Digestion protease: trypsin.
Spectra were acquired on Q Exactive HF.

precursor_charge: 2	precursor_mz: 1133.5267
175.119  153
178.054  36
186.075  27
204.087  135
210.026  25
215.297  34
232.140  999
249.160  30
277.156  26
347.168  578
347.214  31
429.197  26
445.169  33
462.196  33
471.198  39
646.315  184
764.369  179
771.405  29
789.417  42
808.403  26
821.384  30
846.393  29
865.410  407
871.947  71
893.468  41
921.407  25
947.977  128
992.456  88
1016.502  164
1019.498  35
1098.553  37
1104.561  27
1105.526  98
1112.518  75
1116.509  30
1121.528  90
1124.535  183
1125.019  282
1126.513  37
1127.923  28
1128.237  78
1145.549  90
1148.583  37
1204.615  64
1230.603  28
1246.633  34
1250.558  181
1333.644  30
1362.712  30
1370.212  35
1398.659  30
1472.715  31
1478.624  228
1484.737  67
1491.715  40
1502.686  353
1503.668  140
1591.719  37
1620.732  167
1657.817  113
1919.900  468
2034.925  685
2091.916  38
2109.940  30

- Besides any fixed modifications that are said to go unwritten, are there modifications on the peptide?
  The answer is no.

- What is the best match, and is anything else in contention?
  1. LYMEARPMEEGLAEAIDDGR (0.99)

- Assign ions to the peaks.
  y1+ (175.119); y2+ (232.140); a2+ (249.160); b2+ (277.156); y3+ (347.168); EEGL internal (429.197); y4-NH3+ (445.169); y4+ (462.196); y6+ (646.315); b6+ (764.369); y15-NH3++ (821.384); y8+ (846.393); y16++ (865.410); y17-NH3++ (921.407); b8+ (992.456); y10+ (1016.502); b9+ (1121.528); prec-H2O++ (1124.535); prec-NH3++ (1125.019); y11+ (1145.549); b10+ (1250.558); b13+ (1491.715); y14+ (1502.686); b14+ (1620.732); b17+ (1919.900); b18+ (2034.925); b19+ (2091.916)